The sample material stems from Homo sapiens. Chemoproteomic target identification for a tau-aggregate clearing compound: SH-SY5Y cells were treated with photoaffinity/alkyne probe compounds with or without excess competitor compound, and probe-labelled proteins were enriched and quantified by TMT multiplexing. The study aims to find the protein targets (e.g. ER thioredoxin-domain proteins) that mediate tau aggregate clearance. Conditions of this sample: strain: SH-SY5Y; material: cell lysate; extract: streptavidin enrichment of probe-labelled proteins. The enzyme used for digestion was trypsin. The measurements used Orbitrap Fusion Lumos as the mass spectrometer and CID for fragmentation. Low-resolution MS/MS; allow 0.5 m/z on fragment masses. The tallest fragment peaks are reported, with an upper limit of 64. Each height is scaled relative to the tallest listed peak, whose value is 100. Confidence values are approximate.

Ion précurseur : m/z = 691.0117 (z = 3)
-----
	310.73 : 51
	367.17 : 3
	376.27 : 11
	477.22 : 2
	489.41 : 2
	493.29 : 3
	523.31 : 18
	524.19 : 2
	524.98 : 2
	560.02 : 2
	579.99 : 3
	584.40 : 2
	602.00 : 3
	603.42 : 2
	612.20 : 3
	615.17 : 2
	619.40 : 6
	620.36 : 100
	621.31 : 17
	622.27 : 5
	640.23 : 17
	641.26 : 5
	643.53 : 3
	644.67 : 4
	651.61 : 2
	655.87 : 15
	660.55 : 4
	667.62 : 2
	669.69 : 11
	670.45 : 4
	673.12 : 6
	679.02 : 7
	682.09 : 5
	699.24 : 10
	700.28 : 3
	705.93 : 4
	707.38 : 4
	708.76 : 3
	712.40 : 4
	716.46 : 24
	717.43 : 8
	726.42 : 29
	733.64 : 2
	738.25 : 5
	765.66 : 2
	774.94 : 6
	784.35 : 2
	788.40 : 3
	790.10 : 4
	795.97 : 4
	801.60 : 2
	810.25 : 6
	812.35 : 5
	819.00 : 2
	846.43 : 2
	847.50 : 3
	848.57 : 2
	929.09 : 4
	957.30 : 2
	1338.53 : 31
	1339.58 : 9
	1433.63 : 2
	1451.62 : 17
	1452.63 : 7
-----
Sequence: TLYDFPGNDAEDLPFK(+229.16)
Certainty: 0.99
Mass error: -0.8 ppm | Explained intensity: 71% | Bonds covered: 9 of 15 | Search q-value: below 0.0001 | From protein: Crk-like protein (CRKL, P46109) | Protein's organism: Homo sapiens | Observed mass: 2070.013 Da
Identified fragments: 310.73 y3(2+), 376.27 y1, 489.41 y6(2+), 493.29 b4, 523.31 y2, 524.19 y2 iso1, 620.36 y3, 621.31 y3 iso1, 640.23 b5, 641.26 b5 iso1, 669.69 b12(2+), 707.38 y11-18(2+), 716.46 y11(2+) or y4-17, 726.42 b13(2+), 774.94 b14(2+), 790.10 y12(2+), 847.50 y13(2+), 929.09 y14(2+), 1338.53 b12, 1339.58 b12 iso1, 1433.63 b13-18, 1451.62 b13, 1452.63 b13 iso1